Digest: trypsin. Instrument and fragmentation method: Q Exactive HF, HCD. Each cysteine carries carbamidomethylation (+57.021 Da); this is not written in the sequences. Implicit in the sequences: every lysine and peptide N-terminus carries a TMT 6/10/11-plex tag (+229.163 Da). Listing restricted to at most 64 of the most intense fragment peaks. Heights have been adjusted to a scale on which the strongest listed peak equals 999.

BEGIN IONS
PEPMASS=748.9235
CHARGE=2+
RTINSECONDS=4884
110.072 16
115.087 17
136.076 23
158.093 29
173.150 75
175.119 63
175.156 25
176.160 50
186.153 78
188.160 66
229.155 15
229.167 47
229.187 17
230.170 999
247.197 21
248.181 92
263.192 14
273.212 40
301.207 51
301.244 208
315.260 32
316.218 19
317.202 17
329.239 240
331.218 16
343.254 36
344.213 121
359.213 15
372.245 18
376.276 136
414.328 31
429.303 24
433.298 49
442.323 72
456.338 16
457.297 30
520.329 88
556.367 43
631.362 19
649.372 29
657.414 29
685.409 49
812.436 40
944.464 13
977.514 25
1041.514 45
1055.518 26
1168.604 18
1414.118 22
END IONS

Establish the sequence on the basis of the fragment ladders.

The precursor ion (m/z 748.9235, charge 2+) has a neutral mass of 1495.832 Da.

Starting from water plus a proton (19.018), the y series reads from the C-terminus:
y1 376.276: +357.258 = K(+229.16)
y2 433.298: +57.022 = G
y3 520.329: +87.031 = S
y4 649.372: +129.043 = E
y5 812.436: +163.064 = Y
y7 1055.518: +243.082 = a mass that would fit D + Q, or E + N, or G + W
y8 1168.604: +113.086 = L/I
How far from the last y ion to MH+? 328.24 = V with the terminal +229.16

Stepping through the b ions from the N-terminus, beginning from a proton (1.007):
b1 329.239: +328.232 = V with the terminal +229.16
b2 442.323: +113.084 = L/I
b3 556.367: +114.044 = N
b4 685.409: +129.042 = E
b6 977.514: +292.105 = a mass that would fit E + Y
Gap from the last b ion to MH+ - H2O: 501.32 = a stretch of undetermined residues

Assigned peptide VINEYESGK, theoretical mass 1495.829 Da. The mass differences alone cannot distinguish L from I.

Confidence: 0.99
Fragment matches: 230.170 is intact tag, 329.239 is b1, 301.244 is a1, 376.276 is y1, 520.329 is y3, 442.323 is b2, 433.298 is y2, 685.409 is b4, 556.367 is b3, 812.436 is y5, 414.328 is a2, 657.414 is a4, 649.372 is y4, 1055.518 is y7, 977.514 is b6, 136.076 is imm Y, 631.362 is y4-H2O, 1168.604 is y8